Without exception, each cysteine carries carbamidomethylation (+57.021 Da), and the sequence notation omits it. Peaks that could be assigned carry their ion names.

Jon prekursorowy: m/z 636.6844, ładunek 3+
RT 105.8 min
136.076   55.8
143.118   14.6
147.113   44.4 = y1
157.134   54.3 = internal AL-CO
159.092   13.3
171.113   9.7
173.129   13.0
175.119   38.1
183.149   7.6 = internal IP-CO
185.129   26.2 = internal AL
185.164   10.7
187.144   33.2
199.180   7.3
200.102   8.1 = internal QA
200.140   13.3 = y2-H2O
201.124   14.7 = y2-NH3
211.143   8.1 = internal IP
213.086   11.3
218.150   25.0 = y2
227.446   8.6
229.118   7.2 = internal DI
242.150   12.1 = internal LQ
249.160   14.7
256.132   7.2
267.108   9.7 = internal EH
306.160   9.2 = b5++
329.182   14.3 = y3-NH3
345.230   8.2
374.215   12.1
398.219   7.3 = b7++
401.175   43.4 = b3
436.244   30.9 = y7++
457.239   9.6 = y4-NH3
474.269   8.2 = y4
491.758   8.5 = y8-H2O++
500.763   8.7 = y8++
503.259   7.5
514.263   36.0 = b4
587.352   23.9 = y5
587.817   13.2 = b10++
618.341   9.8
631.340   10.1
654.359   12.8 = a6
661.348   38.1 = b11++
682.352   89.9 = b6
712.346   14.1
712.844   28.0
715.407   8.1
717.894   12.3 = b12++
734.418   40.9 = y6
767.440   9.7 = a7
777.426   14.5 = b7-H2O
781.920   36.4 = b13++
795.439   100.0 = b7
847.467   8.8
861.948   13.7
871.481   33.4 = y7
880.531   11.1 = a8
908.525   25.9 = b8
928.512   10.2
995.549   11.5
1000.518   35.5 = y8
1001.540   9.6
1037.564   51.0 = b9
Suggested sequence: REDIPALIEHFLQQAK
Chance of being right: 0.99
Chemical formula: C86H138N24O25 | Calculated monoisotopic mass: 1907.0265 Da | Error: +2.6 ppm | Share of listed intensity explained: 71% | Protein match: Sigma-54 dependent DNA-binding response regulator (MXAN_4580, Q1D3M5) | Residues: 320-335 | Taxon: Myxococcus xanthus | Measured neutral mass: 1907.031 Da

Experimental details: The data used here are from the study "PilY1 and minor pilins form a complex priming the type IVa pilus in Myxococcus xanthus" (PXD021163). Sample source (organism): Myxococcus xanthus DK 1622. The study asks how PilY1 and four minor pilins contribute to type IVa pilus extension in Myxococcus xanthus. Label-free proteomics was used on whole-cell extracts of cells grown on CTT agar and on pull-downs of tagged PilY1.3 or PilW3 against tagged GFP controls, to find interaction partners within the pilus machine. The sample: strain: DK1622 derivative. Digest: trypsin. Mass spectrometer used: Q Exactive.